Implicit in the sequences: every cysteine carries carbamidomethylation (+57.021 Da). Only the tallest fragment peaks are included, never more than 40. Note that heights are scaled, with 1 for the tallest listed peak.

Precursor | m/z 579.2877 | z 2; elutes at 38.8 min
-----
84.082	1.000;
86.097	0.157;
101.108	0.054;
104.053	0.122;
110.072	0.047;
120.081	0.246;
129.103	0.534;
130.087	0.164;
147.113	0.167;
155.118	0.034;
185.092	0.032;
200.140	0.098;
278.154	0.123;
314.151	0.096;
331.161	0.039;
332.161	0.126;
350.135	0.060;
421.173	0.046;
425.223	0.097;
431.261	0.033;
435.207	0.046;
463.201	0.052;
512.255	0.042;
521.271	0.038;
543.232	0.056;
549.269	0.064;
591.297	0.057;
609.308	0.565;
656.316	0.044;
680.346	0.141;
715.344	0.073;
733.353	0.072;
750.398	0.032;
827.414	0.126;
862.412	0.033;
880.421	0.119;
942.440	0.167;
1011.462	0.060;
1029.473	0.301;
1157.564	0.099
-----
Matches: {"KSDFAPSFMK": "99%"}
Modifications: none; Molecular formula: C53H80N12O15S; Monoisotopic mass: 1156.5587 Da; Precursor mass error: +1.9 ppm; Bond coverage: 9 of 9; Protein: Dipeptidase (TPHV1_60001, A0A0B7GWY2); Location: 184-193; Observed mass: 1156.561 Da
Peak identities: imm K-NH3 at 84.082, a1 at 101.108, imm M at 104.053, imm F at 120.081, y1-H2O at 129.103, y1-NH3 at 130.087, y1 at 147.113, internal PS at 185.092, y2 at 278.154, b3 at 331.161, y6-NH3^2 at 332.161, internal SDF at 350.135, internal SDFA at 421.173, y3 at 425.223, internal PSFM at 463.201, y4 at 512.255, a5 at 521.271, b5 at 549.269, y5-H2O at 591.297, y5 at 609.308, y6 at 680.346, b7-H2O at 715.344, b7 at 733.353, y7 at 827.414, b8-H2O at 862.412, b8 at 880.421, y8 at 942.440, b9 at 1011.462, y9 at 1029.473, p at 1157.564

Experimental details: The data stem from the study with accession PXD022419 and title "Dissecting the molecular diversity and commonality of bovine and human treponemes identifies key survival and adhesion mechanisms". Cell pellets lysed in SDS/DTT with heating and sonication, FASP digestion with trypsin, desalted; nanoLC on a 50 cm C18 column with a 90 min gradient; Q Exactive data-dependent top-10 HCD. The proteins were cleaved with trypsin. What were the spectra measured on? Q Exactive.